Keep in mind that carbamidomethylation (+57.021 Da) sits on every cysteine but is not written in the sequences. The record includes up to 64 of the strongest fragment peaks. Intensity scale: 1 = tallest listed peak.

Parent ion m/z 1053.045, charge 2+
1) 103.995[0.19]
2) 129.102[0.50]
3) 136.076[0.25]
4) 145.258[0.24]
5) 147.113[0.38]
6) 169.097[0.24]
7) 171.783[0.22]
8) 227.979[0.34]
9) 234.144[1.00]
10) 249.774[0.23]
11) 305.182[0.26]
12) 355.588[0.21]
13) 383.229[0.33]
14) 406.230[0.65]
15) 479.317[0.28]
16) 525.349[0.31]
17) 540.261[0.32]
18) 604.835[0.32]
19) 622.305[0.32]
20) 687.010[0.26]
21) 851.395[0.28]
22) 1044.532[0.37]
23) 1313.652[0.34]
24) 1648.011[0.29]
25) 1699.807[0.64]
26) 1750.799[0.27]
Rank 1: [-17.0265]-QSLVELEDRFLGLTDTASK
Confidence: fairly confident
Chemical formula: C92H149N23O33
Monoisotopic mass: 2104.0688 Da
Intensity explained: 46%
Bonds covered: 7 of 18
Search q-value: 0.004
Protein match: Ras-related protein Rab-20 (RAB20, Q9NX57)
Organism: Homo sapiens
Measured neutral mass: 2104.075 Da
Peak labels: y2 (234.144), y4 (406.230), y1-H2O (129.102), y1 (147.113), precursor-NH3++ (1044.532), y6 (622.305), b5 (540.261), y11++ (604.835), y3 (305.182)

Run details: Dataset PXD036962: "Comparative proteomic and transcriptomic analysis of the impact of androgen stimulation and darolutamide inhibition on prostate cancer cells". The sample material stems from Homo sapiens. Experimental condition: strain: VCaP; material: prostate cancer cell line. Digestion protease: trypsin. Data were collected with HCD fragmentation on Q Exactive Plus.